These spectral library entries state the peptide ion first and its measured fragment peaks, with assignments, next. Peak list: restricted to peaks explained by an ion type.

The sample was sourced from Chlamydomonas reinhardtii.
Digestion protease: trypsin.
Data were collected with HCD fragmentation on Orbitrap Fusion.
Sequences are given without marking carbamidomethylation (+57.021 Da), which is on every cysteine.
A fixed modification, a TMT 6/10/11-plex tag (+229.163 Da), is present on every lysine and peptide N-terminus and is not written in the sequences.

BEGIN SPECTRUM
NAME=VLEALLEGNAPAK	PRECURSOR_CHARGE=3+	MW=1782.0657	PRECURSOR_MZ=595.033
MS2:
(102.054,0.05) "imm. E"
(169.096,0.05) "AP internal"
(172.071,0.04) "GN internal"
(215.139,0.04) "LE-CO internal"
(230.169,0.08) "tag ion"
(243.134,0.08) "LE internal"
(272.687,0.35) "y3^2+"
(329.237,0.04) "b1"
(376.276,0.33) "y1"
(442.324,0.04) "b2"
(447.313,0.26) "y2"
(544.367,1.00) "y3"
(571.365,0.11) "b3"
(615.401,0.09) "y4"
(642.404,0.49) "b4"
(727.497,0.04) "a5"
(729.446,0.05) "y5"
(755.488,0.82) "b5"
(769.441,0.07) "y6-NH3"
(786.473,0.10) "y6"
(868.574,0.29) "b6"
(898.483,0.07) "y7-NH3"
(915.502,0.04) "y7"
(997.618,0.15) "b7"
(1054.634,0.04) "b8"
(1055.634,0.05) "b8 13C"
(1140.683,0.04) "a9"
(1168.693,0.05) "b9"
(1239.702,0.04) "b10"
END SPECTRUM
Match probability: 0.99